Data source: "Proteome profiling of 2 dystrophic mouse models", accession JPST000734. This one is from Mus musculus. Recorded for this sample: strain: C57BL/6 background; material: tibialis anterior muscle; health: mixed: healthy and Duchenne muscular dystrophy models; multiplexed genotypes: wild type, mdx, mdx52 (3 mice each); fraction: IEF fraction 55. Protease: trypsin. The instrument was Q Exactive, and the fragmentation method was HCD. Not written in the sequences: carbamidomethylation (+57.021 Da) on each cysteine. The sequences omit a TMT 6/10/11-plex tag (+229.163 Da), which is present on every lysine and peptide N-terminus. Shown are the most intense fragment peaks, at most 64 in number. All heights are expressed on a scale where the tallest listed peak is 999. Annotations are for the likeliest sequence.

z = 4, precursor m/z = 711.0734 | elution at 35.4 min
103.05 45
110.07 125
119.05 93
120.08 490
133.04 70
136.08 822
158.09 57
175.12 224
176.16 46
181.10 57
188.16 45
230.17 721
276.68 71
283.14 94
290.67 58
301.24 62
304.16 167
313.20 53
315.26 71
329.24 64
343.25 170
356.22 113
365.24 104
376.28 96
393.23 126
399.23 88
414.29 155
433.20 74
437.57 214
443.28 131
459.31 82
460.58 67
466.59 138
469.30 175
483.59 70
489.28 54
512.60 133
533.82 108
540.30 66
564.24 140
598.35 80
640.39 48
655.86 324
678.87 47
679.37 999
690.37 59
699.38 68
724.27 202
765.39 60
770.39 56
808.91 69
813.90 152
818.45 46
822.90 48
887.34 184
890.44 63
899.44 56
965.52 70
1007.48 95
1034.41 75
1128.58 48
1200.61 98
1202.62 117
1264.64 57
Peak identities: 175.12 (y1); 304.16 (y2); 433.20 (y3); 564.24 (y4); 724.27 (y5); 887.34 (y6); 1034.41 (y7); 329.24 (b1); 443.28 (b2); 290.67 (b3++); 469.30 (b4++); 313.20 (b4+++); 533.82 (b5++); 356.22 (b5+++); 598.35 (b6++); 399.23 (b6+++); 655.86 (b7++); 437.57 (b7+++); 699.38 (b8++); 466.59 (b8+++); 822.90 (b10++); 158.09 (y1-NH3); 690.37 (b8-H2O++); 770.39 (b9-H2O++); 813.90 (b10-H2O++); 301.24 (a1); 110.07 (H immonium); 120.08 (F immonium); 133.04 (C(cam) immonium); 136.08 (Y immonium); 230.17 (intact tag)
Matches: {"VNHKEEDSCSYFYCMEER": "confident, 99%"}
PTMs: only the fixed ones
Theoretical neutral mass: 2840.2610 Da
Explained intensity: 60%
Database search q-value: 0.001
Organism: Mus musculus
Neutral mass: 2840.264 Da